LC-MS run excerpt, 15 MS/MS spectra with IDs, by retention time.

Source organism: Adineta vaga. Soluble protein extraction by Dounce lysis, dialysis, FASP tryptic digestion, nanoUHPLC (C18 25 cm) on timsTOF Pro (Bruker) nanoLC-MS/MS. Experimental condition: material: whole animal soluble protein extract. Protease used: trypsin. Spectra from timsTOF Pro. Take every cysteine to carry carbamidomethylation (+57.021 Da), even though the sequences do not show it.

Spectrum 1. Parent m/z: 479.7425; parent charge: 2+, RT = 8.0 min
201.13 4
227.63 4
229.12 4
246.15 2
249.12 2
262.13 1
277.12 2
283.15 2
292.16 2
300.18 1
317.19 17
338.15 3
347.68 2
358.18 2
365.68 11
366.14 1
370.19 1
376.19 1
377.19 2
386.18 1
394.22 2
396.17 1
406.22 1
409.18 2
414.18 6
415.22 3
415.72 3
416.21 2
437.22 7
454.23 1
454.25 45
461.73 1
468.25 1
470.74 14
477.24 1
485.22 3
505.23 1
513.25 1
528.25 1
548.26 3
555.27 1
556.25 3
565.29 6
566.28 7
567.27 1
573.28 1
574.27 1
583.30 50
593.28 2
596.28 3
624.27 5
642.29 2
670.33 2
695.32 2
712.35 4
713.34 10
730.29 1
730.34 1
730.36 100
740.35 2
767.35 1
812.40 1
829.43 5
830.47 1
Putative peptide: EVFEHAAR
Estimated probability: 0.99
Modifications: none
Peaks accounted for: {"246.15": "y2", "317.19": "y3", "454.25": "y4", "227.63": "y4++", "583.30": "y5", "292.16": "y5++", "730.36": "y6", "365.68": "y6++", "829.43": "y7", "415.22": "y7++", "229.12": "b2", "376.19": "b3", "505.23": "b4", "642.29": "b5", "713.34": "b6", "437.22": "y4-NH3", "565.29": "y5-H2O", "283.15": "y5-H2O++", "712.35": "y6-H2O", "812.40": "y7-NH3", "406.22": "y7-H2O++", "358.18": "b3-H2O", "624.27": "b5-H2O", "695.32": "b6-H2O", "201.13": "a2", "477.24": "a4", "470.74": "precursor-H2O++", "249.12": "int FE-CO", "277.12": "int FE", "338.15": "int EHA", "396.17": "int FEH-H2O", "409.18": "int EHAA", "414.18": "int FEH", "485.22": "int FEHA", "513.25": "int VFEH", "415.72": "y7++ isotope"}

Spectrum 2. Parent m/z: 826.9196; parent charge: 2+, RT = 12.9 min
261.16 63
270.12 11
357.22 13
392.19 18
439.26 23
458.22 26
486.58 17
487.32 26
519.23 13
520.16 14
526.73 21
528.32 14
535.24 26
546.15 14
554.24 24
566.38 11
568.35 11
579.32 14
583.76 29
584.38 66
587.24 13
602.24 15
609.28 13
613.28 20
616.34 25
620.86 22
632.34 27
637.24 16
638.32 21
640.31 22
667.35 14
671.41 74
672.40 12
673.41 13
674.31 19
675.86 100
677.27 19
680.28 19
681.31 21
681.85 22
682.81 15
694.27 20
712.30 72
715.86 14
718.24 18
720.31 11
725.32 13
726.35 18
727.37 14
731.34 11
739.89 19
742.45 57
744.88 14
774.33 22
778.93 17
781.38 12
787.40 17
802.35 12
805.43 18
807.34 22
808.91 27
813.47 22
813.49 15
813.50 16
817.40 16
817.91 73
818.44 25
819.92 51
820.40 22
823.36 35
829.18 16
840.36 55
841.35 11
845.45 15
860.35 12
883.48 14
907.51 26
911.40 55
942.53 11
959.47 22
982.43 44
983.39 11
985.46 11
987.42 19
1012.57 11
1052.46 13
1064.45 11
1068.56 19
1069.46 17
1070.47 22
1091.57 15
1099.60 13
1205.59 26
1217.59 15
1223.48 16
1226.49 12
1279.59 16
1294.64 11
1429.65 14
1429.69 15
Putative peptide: SSQHNSAQAASPILNK
Estimated probability: 0.99
Modifications: none
Peaks accounted for: {"261.16": "y2", "487.32": "y4", "584.38": "y5", "671.41": "y6", "742.45": "y7", "813.49": "y8", "1012.57": "y10", "1099.60": "y11", "675.86": "y13++", "739.89": "y14++", "554.24": "b5", "712.30": "b7", "840.36": "b8", "911.40": "b9", "982.43": "b10", "1069.46": "b11", "535.24": "b11++", "583.76": "b12++", "1279.59": "b13", "640.31": "b13++", "357.22": "y3-NH3", "667.35": "y13-NH3++", "1052.46": "b11-NH3", "526.73": "b11-NH3++", "817.91": "precursor-H2O++", "1070.47": "b11 isotope"}

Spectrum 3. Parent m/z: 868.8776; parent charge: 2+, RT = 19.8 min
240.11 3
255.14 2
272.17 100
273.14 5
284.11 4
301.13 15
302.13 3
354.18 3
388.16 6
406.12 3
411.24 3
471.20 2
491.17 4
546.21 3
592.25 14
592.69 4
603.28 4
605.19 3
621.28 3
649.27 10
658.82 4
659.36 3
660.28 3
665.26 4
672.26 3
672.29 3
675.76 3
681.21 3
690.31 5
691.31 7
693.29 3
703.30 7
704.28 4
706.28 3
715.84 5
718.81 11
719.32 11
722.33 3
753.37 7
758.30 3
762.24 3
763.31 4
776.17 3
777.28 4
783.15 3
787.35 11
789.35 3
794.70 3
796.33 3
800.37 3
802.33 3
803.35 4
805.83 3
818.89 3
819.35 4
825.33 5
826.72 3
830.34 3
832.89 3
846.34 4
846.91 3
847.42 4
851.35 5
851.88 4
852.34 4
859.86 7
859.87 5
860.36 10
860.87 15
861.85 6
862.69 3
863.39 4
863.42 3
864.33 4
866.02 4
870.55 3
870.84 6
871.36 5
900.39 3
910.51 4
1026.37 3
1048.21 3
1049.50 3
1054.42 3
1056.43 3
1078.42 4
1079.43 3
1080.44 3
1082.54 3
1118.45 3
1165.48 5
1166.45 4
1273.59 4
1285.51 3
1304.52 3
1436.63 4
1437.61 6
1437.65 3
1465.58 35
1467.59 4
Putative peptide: YHSGFGNHFSSEDPR
Estimated probability: 0.99
Modifications: none
Peaks accounted for: {"272.17": "y2", "603.28": "y5", "690.31": "y6", "1436.63": "y13", "718.81": "y13++", "787.35": "y14++", "301.13": "b2", "388.16": "b3", "592.25": "b5", "649.27": "b6", "763.31": "b7", "900.39": "b8", "1465.58": "b13", "255.14": "y2-NH3", "672.29": "y6-H2O", "819.35": "y7-H2O", "273.14": "a2", "621.28": "a6", "859.87": "precursor-H2O++", "860.36": "precursor-NH3++", "719.32": "y13++ isotope"}

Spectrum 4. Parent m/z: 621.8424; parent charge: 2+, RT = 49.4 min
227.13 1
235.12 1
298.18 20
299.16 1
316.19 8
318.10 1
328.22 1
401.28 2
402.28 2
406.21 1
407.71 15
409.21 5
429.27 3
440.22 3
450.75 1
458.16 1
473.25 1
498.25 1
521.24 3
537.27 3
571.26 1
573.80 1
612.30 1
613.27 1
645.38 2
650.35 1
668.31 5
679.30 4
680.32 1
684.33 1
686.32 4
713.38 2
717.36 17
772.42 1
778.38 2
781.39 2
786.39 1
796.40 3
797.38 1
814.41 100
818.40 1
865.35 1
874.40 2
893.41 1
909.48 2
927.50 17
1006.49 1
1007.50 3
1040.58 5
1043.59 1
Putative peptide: TTILPPVDQMK
Estimated probability: 0.99
Modifications: none
Peaks accounted for: {"406.21": "y3", "521.24": "y4", "717.36": "y6", "814.41": "y7", "407.71": "y7++", "927.50": "y8", "1040.58": "y9", "316.19": "b3", "429.27": "b4", "796.40": "y7-H2O", "797.38": "y7-NH3", "909.48": "y8-H2O", "298.18": "b3-H2O", "328.22": "int TIL", "409.21": "int PPVD", "440.22": "int PVDQ", "537.27": "int PPVDQ", "571.26": "int PVDQM", "668.31": "int PPVDQM"}

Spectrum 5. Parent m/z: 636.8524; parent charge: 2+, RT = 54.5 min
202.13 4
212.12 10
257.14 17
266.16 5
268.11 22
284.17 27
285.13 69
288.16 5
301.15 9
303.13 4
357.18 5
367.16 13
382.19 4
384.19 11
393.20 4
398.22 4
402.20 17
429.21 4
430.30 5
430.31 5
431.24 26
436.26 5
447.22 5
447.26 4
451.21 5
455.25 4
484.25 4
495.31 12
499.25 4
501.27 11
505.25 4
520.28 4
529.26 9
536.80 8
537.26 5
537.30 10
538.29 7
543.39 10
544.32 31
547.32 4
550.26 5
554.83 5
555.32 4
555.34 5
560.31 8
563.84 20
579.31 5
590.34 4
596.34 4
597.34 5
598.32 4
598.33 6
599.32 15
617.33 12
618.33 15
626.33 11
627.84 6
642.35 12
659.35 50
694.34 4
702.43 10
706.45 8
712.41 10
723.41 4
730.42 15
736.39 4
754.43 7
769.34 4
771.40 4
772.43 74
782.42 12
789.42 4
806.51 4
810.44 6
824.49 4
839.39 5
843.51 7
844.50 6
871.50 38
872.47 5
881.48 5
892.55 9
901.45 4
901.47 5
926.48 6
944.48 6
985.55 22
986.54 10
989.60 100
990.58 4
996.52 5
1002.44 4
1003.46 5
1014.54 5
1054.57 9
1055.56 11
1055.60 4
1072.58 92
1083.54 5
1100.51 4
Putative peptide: TVSNVIDLFHK
Estimated probability: 0.99
Modifications: none
Peaks accounted for: {"284.17": "y2", "431.24": "y3", "544.32": "y4", "659.35": "y5", "772.43": "y6", "871.50": "y7", "436.26": "y7++", "985.55": "y8", "1072.58": "y9", "536.80": "y9++", "288.16": "b3", "402.20": "b4", "501.27": "b5", "754.43": "y6-H2O", "1054.57": "y9-H2O", "1055.56": "y9-NH3", "384.19": "b4-H2O", "484.25": "b5-NH3", "596.34": "b6-H2O", "627.84": "precursor-H2O++", "301.15": "int VSN", "537.30": "y9++ isotope"}
Probable second peptide in the scan: FHPSVYLGIIK, 2+, precursor 637.37. Ions: b2 285.13, y5 543.39, y6 706.45, y8 892.55, y9 989.60, b9 1014.54

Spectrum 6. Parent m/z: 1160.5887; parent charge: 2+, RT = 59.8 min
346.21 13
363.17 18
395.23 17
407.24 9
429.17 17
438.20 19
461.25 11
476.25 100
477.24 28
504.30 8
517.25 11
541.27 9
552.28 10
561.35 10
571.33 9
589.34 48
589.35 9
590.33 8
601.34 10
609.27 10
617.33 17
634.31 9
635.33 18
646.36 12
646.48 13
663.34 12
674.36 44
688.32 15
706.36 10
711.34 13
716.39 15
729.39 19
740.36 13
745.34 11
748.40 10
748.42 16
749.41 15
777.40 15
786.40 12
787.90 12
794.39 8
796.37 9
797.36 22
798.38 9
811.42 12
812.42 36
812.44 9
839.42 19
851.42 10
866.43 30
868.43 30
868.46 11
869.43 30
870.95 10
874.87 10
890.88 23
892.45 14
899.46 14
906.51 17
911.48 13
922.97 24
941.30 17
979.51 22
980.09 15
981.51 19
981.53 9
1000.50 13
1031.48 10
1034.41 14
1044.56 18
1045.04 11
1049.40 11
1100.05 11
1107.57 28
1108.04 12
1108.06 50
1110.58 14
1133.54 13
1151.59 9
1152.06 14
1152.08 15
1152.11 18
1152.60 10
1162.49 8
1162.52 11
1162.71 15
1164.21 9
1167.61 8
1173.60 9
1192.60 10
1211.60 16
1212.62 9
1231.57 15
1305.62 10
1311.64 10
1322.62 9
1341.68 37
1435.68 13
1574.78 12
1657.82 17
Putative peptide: SFQIIGTYAQTELGHGSNLQR
Estimated probability: 0.99
Modifications: none
Peaks accounted for: {"617.33": "y5", "674.36": "y6", "811.42": "y7", "868.43": "y8", "981.53": "y9", "1110.58": "y10", "1211.60": "y11", "866.43": "y16++", "922.97": "y17++", "979.51": "y18++", "363.17": "b3", "476.25": "b4", "589.34": "b5", "646.36": "b6", "981.51": "b9", "794.39": "y7-NH3", "851.42": "y8-NH3", "1657.82": "y15-NH3", "1108.06": "y20-H2O++", "571.33": "b5-H2O", "729.39": "b7-H2O", "892.45": "b8-H2O", "1192.60": "b11-H2O", "1322.62": "b12-NH3", "1435.68": "b13-NH3", "1000.50": "b19-H2O++", "1151.59": "precursor-H2O++", "1152.08": "precursor-NH3++", "869.43": "y8 isotope"}

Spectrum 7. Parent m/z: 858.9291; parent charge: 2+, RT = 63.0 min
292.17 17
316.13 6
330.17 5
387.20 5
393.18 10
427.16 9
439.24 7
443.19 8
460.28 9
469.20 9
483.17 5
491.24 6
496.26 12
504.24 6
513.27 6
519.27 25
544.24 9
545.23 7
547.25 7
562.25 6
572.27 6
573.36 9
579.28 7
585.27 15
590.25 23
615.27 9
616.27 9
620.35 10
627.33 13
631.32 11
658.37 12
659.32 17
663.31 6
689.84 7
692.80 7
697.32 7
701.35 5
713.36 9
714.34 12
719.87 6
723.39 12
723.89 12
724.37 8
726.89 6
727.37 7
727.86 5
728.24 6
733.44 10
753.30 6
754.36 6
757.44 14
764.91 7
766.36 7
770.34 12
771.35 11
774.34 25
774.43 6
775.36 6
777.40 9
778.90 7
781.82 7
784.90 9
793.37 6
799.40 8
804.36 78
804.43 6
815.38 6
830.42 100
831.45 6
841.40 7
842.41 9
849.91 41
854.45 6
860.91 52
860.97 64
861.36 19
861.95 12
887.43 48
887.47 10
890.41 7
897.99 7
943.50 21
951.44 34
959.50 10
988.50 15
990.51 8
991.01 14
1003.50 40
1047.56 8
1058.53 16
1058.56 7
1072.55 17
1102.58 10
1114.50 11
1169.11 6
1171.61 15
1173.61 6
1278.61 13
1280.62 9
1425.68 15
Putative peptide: YKYGFDIPVDAICR
Estimated probability: 0.90
Modifications: only the fixed ones
Peaks accounted for: {"519.27": "y4", "830.42": "y7", "943.50": "y8", "1058.53": "y9", "1425.68": "y12", "713.36": "y12++", "777.40": "y13++", "292.17": "b2", "659.32": "b5", "774.34": "b6", "887.43": "b7", "849.91": "precursor-H2O++", "496.26": "int KYGF"}

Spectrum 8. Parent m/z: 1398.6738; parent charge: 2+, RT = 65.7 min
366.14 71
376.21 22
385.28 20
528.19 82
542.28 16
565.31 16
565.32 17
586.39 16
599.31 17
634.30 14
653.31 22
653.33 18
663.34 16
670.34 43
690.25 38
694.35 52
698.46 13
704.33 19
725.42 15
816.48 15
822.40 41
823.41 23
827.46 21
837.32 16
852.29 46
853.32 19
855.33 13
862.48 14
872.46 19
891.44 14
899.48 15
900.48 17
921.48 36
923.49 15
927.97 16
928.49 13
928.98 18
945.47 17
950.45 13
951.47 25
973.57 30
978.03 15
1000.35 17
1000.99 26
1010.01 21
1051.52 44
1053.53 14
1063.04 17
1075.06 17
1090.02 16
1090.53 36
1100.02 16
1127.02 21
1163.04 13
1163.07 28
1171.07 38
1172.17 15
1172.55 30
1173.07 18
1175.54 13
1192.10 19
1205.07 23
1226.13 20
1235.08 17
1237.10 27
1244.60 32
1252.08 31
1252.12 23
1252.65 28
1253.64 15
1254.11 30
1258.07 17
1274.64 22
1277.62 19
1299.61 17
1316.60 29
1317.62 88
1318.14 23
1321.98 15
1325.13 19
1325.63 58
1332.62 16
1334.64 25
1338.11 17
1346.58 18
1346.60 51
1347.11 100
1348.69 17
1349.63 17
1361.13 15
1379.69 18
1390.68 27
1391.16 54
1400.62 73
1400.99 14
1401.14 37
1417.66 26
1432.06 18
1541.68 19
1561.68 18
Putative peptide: LEQLDAFEGGQQTQSLTQQEYINR
Estimated probability: 0.90
Modifications: none
Peaks accounted for: {"565.31": "y4", "694.35": "y5", "822.40": "y6", "1051.52": "y8", "1379.69": "y11", "1277.62": "y22++", "599.31": "b5", "670.34": "b6", "1316.60": "b12", "1417.66": "b13", "1090.53": "y19-H2O++", "1205.07": "y21-NH3++", "653.31": "b6-NH3", "1400.62": "b13-NH3"}

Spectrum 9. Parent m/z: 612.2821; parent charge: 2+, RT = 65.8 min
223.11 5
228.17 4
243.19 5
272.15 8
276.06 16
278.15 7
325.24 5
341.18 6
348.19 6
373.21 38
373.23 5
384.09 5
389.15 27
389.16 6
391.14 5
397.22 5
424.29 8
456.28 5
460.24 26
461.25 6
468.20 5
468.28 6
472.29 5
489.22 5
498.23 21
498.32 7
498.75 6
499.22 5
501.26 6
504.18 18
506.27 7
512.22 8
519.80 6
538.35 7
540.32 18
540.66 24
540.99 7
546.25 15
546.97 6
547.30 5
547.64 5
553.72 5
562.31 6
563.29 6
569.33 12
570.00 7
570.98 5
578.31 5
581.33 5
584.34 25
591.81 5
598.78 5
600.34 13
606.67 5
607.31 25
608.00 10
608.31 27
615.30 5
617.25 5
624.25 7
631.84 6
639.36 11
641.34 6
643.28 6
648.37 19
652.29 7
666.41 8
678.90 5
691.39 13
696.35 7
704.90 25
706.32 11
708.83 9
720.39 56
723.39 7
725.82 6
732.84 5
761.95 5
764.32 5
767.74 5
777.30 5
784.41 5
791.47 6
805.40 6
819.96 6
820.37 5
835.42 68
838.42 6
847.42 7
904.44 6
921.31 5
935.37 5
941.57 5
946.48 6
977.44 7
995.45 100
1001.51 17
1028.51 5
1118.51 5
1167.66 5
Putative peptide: DICDLFSPEK
Estimated probability: 0.99
Modifications: only the fixed ones
Peaks accounted for: {"373.21": "y3", "460.24": "y4", "607.31": "y5", "720.39": "y6", "835.42": "y7", "995.45": "y8", "498.23": "y8++", "389.15": "b3", "504.18": "b4", "617.25": "b5", "977.44": "y8-H2O", "489.22": "y8-H2O++"}

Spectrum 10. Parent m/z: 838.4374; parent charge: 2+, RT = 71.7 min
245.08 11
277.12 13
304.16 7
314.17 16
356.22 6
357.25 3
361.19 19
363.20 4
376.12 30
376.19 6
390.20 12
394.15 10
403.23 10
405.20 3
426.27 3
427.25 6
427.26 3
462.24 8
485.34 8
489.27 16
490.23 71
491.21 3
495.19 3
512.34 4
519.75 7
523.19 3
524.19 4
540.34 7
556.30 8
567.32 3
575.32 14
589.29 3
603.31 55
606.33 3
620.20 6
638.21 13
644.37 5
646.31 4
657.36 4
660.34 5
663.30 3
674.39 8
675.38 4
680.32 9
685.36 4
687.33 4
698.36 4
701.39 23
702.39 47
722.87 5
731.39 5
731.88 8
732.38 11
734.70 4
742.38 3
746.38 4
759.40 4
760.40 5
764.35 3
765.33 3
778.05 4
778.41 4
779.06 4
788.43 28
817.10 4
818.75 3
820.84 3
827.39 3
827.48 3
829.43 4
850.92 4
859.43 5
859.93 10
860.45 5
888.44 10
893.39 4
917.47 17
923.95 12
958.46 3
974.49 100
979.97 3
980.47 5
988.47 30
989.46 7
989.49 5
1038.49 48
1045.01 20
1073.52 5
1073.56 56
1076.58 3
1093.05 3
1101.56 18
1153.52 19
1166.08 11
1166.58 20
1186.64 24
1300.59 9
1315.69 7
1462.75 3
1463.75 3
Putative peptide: NVFEIVGESGQIVER
Estimated probability: 0.99
Modifications: none
Peaks accounted for: {"304.16": "y2", "403.23": "y3", "644.37": "y5", "701.39": "y6", "788.43": "y7", "917.47": "y8", "974.49": "y9", "1073.56": "y10", "1186.64": "y11", "1315.69": "y12", "1462.75": "y13", "731.88": "y13++", "361.19": "b3", "490.23": "b4", "603.31": "b5", "702.39": "b6", "759.40": "b7", "888.44": "b8", "722.87": "y13-H2O++", "685.36": "b6-NH3", "742.38": "b7-NH3", "958.46": "b9-NH3", "462.24": "a4", "575.32": "a5", "674.39": "a6", "860.45": "a8", "829.43": "precursor-H2O++", "277.12": "int FE", "376.19": "int VFE", "390.20": "int FEI", "489.27": "int VFEI", "732.38": "y13++ isotope", "1463.75": "y13 isotope"}

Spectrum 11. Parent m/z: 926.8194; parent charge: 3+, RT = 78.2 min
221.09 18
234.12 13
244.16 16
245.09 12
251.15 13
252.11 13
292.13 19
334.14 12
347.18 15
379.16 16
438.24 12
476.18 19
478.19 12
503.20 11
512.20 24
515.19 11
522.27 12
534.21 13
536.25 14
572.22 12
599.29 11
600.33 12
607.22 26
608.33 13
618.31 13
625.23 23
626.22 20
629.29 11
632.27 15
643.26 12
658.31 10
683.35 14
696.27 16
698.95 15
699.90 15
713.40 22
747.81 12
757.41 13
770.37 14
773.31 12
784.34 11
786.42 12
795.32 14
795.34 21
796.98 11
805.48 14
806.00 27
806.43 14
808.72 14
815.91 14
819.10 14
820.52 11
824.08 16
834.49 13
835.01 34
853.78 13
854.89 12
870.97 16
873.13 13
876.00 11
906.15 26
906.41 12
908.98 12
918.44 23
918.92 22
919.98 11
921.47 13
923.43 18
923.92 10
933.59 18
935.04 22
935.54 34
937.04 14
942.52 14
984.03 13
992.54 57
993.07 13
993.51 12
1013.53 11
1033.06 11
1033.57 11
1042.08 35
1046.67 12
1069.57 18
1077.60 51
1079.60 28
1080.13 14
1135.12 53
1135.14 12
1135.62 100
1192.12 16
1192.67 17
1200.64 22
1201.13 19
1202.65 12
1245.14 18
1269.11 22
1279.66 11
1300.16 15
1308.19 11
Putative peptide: YGASMDAVDSNGNTVLHLLVIHNLPK
Estimated probability: 0.99
Modifications: none
Peaks accounted for: {"244.16": "y2", "933.59": "y8", "1046.67": "y9", "806.00": "y14++", "834.49": "y15++", "935.04": "y17++", "992.54": "y18++", "1042.08": "y19++", "1077.60": "y20++", "1135.12": "y21++", "1200.64": "y22++", "1279.66": "y24++", "1308.19": "y25++", "221.09": "b2", "292.13": "b3", "379.16": "b4", "625.23": "b6", "696.27": "b7", "795.34": "b8", "923.43": "b18++", "796.98": "y14-H2O++", "984.03": "y18-NH3++", "1033.57": "y19-NH3++", "1192.12": "y22-NH3++", "607.22": "b6-H2O", "935.54": "y17++ isotope", "1135.62": "y21++ isotope"}

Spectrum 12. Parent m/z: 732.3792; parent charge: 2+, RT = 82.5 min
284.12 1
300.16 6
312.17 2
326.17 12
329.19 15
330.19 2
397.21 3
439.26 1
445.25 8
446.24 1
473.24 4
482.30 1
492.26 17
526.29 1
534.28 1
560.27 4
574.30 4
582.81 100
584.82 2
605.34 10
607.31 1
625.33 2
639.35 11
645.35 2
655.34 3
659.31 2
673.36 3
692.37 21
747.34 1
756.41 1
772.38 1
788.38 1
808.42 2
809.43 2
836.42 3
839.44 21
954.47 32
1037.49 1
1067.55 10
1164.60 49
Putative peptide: DAIPIDFSLYPGR
Estimated probability: 0.99
Modifications: none
Peaks accounted for: {"329.19": "y3", "492.26": "y4", "605.34": "y5", "692.37": "y6", "839.44": "y7", "954.47": "y8", "1067.55": "y9", "534.28": "y9++", "1164.60": "y10", "582.81": "y10++", "639.35": "y11++", "300.16": "b3", "397.21": "b4", "625.33": "b6", "772.38": "b7", "312.17": "y3-NH3", "574.30": "y10-NH3++", "607.31": "b6-H2O", "326.17": "int PID", "473.24": "int PIDF", "560.27": "int PIDFS", "673.36": "int PIDFSL"}

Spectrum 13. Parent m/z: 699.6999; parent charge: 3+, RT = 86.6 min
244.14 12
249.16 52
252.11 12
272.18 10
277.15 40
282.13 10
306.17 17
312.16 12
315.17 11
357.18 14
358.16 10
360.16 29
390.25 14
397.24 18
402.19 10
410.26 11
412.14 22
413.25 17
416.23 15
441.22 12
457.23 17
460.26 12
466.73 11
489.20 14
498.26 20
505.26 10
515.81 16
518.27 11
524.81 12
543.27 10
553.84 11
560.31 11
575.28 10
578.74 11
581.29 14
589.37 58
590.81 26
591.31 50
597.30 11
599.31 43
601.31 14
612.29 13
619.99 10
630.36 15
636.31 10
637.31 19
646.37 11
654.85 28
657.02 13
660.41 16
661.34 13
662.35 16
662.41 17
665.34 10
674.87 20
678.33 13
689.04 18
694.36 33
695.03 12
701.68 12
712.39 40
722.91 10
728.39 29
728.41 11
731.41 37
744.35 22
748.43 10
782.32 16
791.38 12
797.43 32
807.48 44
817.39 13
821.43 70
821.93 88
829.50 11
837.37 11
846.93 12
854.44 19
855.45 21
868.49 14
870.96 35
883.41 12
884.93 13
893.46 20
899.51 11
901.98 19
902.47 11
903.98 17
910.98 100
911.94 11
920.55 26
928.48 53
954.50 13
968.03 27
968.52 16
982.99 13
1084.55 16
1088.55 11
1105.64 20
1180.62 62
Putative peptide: YLIDMIENGQIFASINKK
Estimated probability: 0.90
Modifications: none
Peaks accounted for: {"589.37": "y5", "660.41": "y6", "807.48": "y7", "920.55": "y8", "524.81": "y9++", "1105.64": "y10", "674.87": "y12++", "731.41": "y13++", "854.44": "y15++", "910.98": "y16++", "277.15": "b2", "505.26": "b4", "636.31": "b5", "515.81": "y9-H2O++", "722.91": "y13-NH3++", "901.98": "y16-H2O++", "902.47": "y16-NH3++", "249.16": "a2", "357.18": "int IEN", "360.16": "int IDM", "489.20": "int DMIE"}
Probable second peptide in the scan: EIDVWFKPEEILTWHR, 3+, precursor 700.03. Ions: b3 358.16, b4 457.23, y3 498.26, y4 599.31, y5 712.39, y9 1180.62

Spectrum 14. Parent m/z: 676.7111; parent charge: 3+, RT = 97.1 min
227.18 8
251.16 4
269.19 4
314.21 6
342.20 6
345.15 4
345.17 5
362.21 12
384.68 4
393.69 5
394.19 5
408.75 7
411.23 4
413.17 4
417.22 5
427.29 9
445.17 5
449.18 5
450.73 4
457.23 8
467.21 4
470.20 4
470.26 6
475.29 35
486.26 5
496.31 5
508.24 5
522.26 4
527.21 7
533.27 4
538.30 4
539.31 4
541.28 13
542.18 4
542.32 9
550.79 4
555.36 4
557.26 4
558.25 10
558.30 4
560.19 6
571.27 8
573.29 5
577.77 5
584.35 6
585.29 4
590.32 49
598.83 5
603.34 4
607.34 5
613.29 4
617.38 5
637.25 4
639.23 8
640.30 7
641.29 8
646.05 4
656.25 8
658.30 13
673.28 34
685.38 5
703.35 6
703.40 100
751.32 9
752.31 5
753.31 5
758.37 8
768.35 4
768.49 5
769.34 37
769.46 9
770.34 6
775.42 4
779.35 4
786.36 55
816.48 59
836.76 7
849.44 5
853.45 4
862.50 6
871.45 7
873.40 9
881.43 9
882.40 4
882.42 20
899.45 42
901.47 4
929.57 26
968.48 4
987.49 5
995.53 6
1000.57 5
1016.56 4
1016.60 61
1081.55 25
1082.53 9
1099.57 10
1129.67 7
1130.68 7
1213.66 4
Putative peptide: LLDDNSQLISLILDLQSK
Estimated probability: 0.99
Modifications: none
Peaks accounted for: {"362.21": "y3", "475.29": "y4", "590.32": "y5", "703.40": "y6", "816.48": "y7", "408.75": "y7++", "929.57": "y8", "1016.60": "y9", "1129.67": "y10", "227.18": "b2", "342.20": "b3", "457.23": "b4", "571.27": "b5", "658.30": "b6", "786.36": "b7", "899.45": "b8", "1099.57": "b10", "345.17": "y3-NH3", "573.29": "y5-NH3", "685.38": "y6-H2O", "640.30": "b6-H2O", "768.35": "b7-H2O", "769.34": "b7-NH3", "881.43": "b8-H2O", "882.42": "b8-NH3", "1081.55": "b10-H2O", "1082.53": "b10-NH3", "314.21": "a3", "758.37": "a7", "871.45": "a8", "427.29": "int LISL", "445.17": "int DNSQ", "1130.68": "y10 isotope"}

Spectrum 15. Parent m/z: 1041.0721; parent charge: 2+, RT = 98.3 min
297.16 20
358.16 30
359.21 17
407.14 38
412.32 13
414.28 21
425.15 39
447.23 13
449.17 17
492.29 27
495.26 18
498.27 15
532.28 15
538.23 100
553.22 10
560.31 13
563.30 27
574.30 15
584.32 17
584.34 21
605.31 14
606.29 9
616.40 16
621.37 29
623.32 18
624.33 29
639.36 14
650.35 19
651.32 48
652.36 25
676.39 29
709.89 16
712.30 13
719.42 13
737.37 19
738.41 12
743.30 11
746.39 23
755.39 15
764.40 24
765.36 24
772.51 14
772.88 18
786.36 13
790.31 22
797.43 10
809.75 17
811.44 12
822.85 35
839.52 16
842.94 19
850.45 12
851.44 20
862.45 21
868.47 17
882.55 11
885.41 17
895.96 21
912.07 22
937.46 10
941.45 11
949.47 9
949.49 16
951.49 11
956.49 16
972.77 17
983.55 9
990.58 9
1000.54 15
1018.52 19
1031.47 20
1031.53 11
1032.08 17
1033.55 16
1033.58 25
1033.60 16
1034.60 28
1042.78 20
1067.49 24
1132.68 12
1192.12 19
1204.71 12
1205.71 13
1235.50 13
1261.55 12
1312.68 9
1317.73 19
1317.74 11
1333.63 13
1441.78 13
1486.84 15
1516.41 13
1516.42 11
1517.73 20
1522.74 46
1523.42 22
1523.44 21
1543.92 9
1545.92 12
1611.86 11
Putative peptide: CTYILINAVPFIISEVTK
Estimated probability: 0.90
Modifications: only the fixed ones
Peaks accounted for: {"563.30": "y5", "676.39": "y6", "1033.60": "y9", "1132.68": "y10", "1317.74": "y12", "1543.92": "y14", "425.15": "b3", "538.23": "b4", "651.32": "b5", "764.40": "b6", "949.47": "b8", "407.14": "b3-H2O", "746.39": "b6-H2O", "1031.53": "b9-NH3", "623.32": "a5", "1032.08": "precursor-H2O++"}